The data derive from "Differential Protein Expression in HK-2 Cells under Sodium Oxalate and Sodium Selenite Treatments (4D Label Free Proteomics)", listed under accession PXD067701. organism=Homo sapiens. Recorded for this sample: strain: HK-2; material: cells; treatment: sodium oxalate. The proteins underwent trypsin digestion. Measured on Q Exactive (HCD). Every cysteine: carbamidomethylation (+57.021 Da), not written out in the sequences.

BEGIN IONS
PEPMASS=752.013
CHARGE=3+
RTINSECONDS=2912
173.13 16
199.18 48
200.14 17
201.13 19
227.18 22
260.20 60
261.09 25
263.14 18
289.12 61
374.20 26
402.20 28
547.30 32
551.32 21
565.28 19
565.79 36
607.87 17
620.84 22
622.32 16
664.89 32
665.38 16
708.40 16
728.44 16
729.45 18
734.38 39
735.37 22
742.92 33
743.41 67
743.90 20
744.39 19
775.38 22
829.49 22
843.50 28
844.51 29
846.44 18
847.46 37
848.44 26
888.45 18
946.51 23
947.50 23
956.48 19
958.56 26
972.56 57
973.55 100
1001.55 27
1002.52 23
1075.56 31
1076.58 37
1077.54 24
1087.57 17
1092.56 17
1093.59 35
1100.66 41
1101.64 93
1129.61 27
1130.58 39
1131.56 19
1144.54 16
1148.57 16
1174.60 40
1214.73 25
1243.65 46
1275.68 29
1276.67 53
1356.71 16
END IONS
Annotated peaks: none made
Top hit: ASNAFQETWYWHGDVNSNK, 50%; alternatively MMEGLDDGPDFLSEEDRGLK, 10%